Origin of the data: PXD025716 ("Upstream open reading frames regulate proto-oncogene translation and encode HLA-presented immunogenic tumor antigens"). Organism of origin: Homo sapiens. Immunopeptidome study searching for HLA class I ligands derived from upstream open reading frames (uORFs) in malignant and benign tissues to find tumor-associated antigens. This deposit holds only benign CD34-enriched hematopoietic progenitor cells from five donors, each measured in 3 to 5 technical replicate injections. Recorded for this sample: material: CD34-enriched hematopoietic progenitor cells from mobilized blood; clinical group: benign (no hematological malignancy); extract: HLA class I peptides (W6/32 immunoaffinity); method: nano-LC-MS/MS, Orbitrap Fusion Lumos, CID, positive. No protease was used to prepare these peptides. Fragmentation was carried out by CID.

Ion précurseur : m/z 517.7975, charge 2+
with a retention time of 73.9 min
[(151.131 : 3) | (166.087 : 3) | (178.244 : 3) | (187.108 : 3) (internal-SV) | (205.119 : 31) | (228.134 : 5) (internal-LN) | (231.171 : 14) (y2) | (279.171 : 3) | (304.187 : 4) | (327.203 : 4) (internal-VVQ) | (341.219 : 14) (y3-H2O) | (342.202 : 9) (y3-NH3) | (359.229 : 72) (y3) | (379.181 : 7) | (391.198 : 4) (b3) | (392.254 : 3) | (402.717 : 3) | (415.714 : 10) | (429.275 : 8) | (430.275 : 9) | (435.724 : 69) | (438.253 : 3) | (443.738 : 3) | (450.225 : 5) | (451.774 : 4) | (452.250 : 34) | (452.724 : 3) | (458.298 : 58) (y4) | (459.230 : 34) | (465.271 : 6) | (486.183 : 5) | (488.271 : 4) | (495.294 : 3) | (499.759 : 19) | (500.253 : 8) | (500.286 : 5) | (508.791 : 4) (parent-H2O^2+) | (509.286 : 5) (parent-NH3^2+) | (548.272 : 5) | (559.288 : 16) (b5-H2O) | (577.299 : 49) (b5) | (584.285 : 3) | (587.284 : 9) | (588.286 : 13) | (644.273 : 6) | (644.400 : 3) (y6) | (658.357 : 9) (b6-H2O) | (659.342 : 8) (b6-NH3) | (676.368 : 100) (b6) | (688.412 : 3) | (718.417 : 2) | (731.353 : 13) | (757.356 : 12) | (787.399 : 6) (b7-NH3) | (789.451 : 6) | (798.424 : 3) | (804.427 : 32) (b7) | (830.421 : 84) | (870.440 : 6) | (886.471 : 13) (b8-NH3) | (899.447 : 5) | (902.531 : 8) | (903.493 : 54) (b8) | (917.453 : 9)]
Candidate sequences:
* YLNSVVQVL (confident, 99%)
Mods: none
Theoretical neutral mass: 1033.5808 Da
Precursor mass error: -0.3 ppm
Matched intensity: 50%
Bond coverage: 5 of 8
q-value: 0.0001
Precursor neutral mass: 1033.580 Da